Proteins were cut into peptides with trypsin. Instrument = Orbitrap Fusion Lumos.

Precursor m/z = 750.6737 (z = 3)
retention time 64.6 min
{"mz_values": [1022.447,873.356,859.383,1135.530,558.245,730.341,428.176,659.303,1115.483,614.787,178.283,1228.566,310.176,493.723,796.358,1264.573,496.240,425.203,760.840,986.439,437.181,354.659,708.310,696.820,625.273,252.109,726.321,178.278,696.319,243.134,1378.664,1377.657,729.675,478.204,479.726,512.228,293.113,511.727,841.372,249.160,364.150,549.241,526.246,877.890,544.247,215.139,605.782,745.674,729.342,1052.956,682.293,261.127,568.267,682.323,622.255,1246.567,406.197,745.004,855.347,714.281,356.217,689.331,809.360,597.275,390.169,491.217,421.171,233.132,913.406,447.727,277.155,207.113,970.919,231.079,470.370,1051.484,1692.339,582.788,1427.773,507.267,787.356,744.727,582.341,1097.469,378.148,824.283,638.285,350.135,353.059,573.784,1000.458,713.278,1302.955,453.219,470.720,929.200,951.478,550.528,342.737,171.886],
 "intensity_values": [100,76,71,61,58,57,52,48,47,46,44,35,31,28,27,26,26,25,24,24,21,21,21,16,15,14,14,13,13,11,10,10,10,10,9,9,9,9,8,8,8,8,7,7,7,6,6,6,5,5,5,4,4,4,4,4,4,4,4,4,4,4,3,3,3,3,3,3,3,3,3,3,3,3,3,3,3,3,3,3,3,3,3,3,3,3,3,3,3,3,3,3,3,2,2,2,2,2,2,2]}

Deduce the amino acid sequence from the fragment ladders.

Precursor at m/z 750.6737 and 3+, hence neutral mass 2248.999 Da.

Start at 19.018 (water plus a proton) and follow the y series from the C-terminus:
y2 310.176: +291.158 = maybe K + Y; order not shown
y3 425.203: +115.027 = D
y4 496.240: +71.037 = A
y5 659.303: +163.063 = Y
y6 730.341: +71.038 = A
y7 859.383: +129.042 = E
y8 1022.447: +163.064 = Y
y9 1135.530: +113.083 = L/I
y10 1264.573: +129.043 = E
y11 1377.657: +113.084 = L/I
Subtract the last y ion from the whole peptide (MH+): 872.35 = an unread stretch

Here is the b series, read from the N-terminus and starting from a proton (1.007):
b2 252.109: +251.102 = maybe H + N; order not shown
b4 478.204: +226.095 = maybe E + P; order not shown
b5 625.273: +147.069 = F
b6 726.321: +101.048 = T
b7 873.356: +147.035 = M(+15.99)
b8 986.439: +113.083 = L/I
b9 1115.483: +129.044 = E
b10 1228.566: +113.083 = L/I

What the steps support is [251.102][226.095]FTM[Oxidation]LELYEAYAD[291.158]; they leave the rest open. I and L are not distinguished.

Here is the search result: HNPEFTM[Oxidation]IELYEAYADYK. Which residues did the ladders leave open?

- HN: calculated 251.102, observed 251.102
- PE: calculated 226.095, observed 226.095
- YK: calculated 291.158, observed 291.158
Peptide mass: 2248.999 Da (calculated).

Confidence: 99%
Fragment annotation: {"y2": 310.176, "y3": 425.203, "y4": 496.240, "y5": 659.303, "y6": 730.341, "y7": 859.383, "y8": 1022.447, "y8(2+)": 511.727, "y9": 1135.530, "y9(2+)": 568.267, "y10": 1264.573, "y11": 1377.657, "y11(2+)": 689.331, "b2": 252.109, "b4": 478.204, "b5": 625.273, "b6": 726.321, "b7": 873.356, "b7(2+)": 437.181, "b8": 986.439, "b8(2+)": 493.723, "b9": 1115.483, "b9(2+)": 558.245, "b10": 1228.566, "b10(2+)": 614.787, "b11(2+)": 696.319, "b12(2+)": 760.840, "b13(2+)": 796.358, "b14(2+)": 877.890, "b15(2+)": 913.406, "b16(2+)": 970.919, "y7-H2O": 841.372, "y10-H2O": 1246.567, "b6-H2O": 708.310, "b6-H2O(2+)": 354.659, "b7-CH4SO": 809.360, "b7-H2O": 855.347, "b7-H2O(2+)": 428.176, "b9-CH4SO": 1051.484, "b9-H2O": 1097.469, "b9-H2O(2+)": 549.241, "b10-H2O(2+)": 605.782, "b13-H2O(2+)": 787.356, "a5": 597.275, "precursor-CH4SO(3+)": 729.342, "precursor-NH3(3+)": 745.004, "internal-IE-CO": 215.139, "internal-M[Oxidation]I-CO": 233.132, "internal-IE": 243.134, "internal-LY-CO": 249.160, "internal-M[Oxidation]I": 261.127, "internal-LY": 277.155, "internal-YE": 293.113, "internal-YAD": 350.135, "internal-IEL": 356.217, "internal-YEA": 364.150, "internal-M[Oxidation]IE": 390.169, "internal-ELY": 406.197, "internal-AYAD": 421.171, "internal-TM[Oxidation]IE": 491.217, "internal-PEFTM[Oxidation]": 622.255, "y8(2+) iso1": 512.228, "b11(2+) iso1": 696.820, "precursor-CH4SO(3+) iso1": 729.675, "y11 iso1": 1378.664}